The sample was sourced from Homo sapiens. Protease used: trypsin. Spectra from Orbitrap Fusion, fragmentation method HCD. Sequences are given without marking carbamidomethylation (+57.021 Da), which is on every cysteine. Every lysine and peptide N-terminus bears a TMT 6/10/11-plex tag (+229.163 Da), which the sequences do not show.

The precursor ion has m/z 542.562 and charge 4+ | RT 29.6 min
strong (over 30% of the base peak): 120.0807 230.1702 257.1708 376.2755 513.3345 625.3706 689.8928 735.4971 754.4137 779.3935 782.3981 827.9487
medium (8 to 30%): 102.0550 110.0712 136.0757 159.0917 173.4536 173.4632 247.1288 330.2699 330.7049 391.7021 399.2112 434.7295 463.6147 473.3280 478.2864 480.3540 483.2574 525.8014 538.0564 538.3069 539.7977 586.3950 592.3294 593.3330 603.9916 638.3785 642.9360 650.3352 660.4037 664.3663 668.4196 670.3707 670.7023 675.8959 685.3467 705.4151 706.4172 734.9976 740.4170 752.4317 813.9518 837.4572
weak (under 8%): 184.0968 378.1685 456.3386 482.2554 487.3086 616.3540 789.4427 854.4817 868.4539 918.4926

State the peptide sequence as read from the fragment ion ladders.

A precursor at m/z 542.562 with charge 4+ means a neutral mass of 2166.219 Da.

y series, C-terminal residue first, counted from water plus a proton (19.018):
y1 376.2755: +357.2577 = K(+229.16)
y2 513.3345: +137.0590 = H
y3 660.4037: +147.0692 = F
y4 789.4427: +129.0390 = E
y5 918.4926: +129.0499 = E
Spacing between the final y ion and MH+: 1248.73 = a gap that this step does not resolve

b series | from N-terminus | start H+ (1.007):
b2 478.2864: +477.2791 = tentatively F + T, after taking off the terminal +229.16, order unknown
b3 664.3663: +186.0799 = W
b4 779.3935: +115.0272 = D

The complement of y 918.4926 lies 470.35 from b 779.3935: tentatively K(+229.16) + L/I, order unknown

Partial sequence: [477.2791 Da]WD[470.35 Da]EEFHK.

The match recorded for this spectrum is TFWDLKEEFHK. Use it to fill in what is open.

[TMT6plex]-TF weighs 477.279, for the gap of 477.2791.
LK[TMT6plex] weighs 470.342, for the gap of 470.35.
The whole peptide comes to 2166.208 Da, against 2166.219 measured.

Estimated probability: 99%
Fragment assignments: 376.2755 = y(1), 754.4137 = b(8)^2, 779.3935 = b(4), 513.3345 = y(2), 257.1708 = y(2)^2, 230.1702 = intact tag, 827.9487 = b(9)^2, 689.8928 = b(7)^2, 120.0807 = Imm-F, 625.3706 = b(6)^2, 110.0712 = Imm-H, 463.6147 = y(7)^3, 478.2864 = b(2), 330.7049 = y(3)^2, 660.4037 = y(3), 538.0564 = p-H2O^4, 159.0917 = Imm-W, 538.3069 = p-NH3^4, 638.3785 = y(6)^2, 664.3663 = b(3), 102.0550 = Imm-E, 752.4317 = y(8)^2, 918.4926 = y(5), 789.4427 = y(4), 616.3540 = internal KEE, 487.3086 = internal KE